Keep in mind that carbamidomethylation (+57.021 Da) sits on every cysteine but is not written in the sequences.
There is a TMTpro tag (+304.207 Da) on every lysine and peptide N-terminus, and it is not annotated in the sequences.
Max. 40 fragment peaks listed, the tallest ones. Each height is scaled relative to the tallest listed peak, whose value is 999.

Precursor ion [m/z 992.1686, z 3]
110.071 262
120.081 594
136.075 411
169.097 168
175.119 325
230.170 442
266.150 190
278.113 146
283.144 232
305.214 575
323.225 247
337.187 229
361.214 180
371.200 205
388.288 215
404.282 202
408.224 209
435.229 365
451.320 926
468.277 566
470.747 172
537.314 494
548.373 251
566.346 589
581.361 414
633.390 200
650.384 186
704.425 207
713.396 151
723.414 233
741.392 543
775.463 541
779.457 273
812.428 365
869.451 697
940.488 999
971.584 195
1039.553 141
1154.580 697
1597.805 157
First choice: YLCAGAVDFYNNLENFNVDK, probability 0.99
Precursor error: +0.4 ppm
Share of listed intensity explained: 57%
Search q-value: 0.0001
Organism: Mus musculus
Precursor neutral mass: 2973.484 Da
Stretches of unproven order: F9-F16, N17-V18
Matched peaks:
imm. F 120.081
imm. Y 136.075
internal YN 278.113
intact tag 305.214
y1 451.320
b1 468.277
y2 566.346
b2 581.361
a3 713.396
b3 741.392
y4 779.457
b4 812.428
b5 869.451
b6 940.488
b7 1039.553
b8 1154.580

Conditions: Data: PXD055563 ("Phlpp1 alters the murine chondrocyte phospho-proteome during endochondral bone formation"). Taxon: Mus musculus. Recorded for this sample: material: chondrocytes; extract: total protein (unenriched); fraction: 08. Protease used: trypsin. Data were collected on Orbitrap Fusion Lumos.